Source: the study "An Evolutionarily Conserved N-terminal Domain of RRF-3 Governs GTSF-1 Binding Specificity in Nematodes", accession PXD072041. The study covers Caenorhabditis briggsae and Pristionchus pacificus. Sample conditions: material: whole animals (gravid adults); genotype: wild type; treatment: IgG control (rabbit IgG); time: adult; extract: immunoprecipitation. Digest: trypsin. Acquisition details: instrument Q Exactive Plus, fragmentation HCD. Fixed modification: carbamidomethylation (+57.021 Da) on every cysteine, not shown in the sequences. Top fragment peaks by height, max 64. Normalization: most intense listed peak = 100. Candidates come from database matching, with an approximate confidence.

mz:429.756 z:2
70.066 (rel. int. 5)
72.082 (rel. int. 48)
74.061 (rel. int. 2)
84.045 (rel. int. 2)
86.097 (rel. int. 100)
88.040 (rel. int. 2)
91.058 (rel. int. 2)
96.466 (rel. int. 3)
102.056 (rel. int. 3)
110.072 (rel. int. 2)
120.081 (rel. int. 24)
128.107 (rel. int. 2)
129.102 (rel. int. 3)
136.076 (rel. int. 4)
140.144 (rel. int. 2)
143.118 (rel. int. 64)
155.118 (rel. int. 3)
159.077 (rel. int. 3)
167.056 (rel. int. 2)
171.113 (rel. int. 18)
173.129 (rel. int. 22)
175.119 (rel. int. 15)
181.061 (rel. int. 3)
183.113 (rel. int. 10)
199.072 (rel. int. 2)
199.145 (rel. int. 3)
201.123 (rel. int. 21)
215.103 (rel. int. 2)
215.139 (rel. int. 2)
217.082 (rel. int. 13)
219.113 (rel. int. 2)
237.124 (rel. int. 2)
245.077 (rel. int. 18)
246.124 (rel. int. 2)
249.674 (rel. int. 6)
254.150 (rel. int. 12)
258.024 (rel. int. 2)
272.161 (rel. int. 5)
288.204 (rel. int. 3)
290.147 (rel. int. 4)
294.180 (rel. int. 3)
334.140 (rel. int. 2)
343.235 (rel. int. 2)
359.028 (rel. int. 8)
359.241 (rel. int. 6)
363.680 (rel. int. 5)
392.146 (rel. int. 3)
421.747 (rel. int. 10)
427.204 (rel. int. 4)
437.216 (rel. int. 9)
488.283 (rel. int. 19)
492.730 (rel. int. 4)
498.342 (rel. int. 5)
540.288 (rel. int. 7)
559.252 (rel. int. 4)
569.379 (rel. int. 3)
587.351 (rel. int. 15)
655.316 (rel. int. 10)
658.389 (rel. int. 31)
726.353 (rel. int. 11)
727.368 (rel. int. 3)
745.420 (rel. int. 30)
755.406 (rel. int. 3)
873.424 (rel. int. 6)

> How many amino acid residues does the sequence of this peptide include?
8 residues long.

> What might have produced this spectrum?
LSAVEALR (prob. 0.99)

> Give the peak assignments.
[(175.119, "y1"), (288.204, "y2"), (359.241, "y3"), (488.283, "y4"), (587.351, "y5"), (294.180, "y5 2+"), (658.389, "y6"), (745.420, "y7"), (201.123, "b2"), (272.161, "b3"), (183.113, "b2-H2O"), (254.150, "b3-H2O"), (173.129, "a2"), (159.077, "SA internal"), (72.082, "Imm-V"), (84.045, "Imm-E-H2O"), (86.097, "Imm-L/I"), (102.056, "Imm-E")]
Likely co-fragmented peptide: AVDEFADLHDR/3 at m/z 429.87, with b2 171.113, y2 290.147, y3 427.204, y4 540.288, y5 655.316, y6 726.353, y7 873.424